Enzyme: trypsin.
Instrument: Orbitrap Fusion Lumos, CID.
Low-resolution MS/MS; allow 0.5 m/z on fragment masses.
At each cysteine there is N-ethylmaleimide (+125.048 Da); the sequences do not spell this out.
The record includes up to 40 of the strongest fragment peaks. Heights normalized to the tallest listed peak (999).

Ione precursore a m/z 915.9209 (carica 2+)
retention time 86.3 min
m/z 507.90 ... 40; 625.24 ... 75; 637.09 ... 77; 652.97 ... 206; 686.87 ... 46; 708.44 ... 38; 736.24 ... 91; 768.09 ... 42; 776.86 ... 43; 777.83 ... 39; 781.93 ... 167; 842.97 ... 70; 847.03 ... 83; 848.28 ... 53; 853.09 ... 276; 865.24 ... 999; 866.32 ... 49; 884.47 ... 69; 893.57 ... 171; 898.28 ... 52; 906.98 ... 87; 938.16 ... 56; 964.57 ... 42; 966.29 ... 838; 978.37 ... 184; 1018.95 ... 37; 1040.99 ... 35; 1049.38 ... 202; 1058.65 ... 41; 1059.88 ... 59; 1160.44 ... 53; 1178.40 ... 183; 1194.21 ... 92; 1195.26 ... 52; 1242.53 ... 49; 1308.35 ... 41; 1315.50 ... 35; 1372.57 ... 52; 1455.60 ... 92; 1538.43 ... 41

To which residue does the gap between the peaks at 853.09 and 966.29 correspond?
Subtraction gives 113.20, which matches the residue mass of leucine or isoleucine (L/I) (113.08).

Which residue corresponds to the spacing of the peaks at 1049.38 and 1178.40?
Observed 129.02, residue mass 129.04, matched to glutamate (E).

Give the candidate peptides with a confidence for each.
{"CMVGHEALPMNFTQK": 0.99}

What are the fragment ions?
y5 637.09; y6 768.09; y7 865.24; y8 978.37; y9 1049.38; y10 1178.40; y11 1315.50; y12 1372.57; y12²⁺ 686.87; y13²⁺ 736.24; b5 652.97; b6 781.93; b7 853.09; b8 966.29; b10 1194.21; b11 1308.35; b12 1455.60; y10-H2O 1160.44; b13-H2O 1538.43; a5 625.24; a8 938.16; prec-H2O²⁺ 906.98; y7 iso1 866.32; b10 iso1 1195.26

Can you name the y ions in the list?
y5, y6, y7, y8, y9, y10, y11, y12 and y13.

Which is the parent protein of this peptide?
Ig alpha chain C region (P01878), residues 304 to 318 (other genes whose proteins hold it: 5).

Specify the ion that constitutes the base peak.
Peak at m/z 865.24, assigned y7: the last 7 residues (PMNFTQK), charge 1+.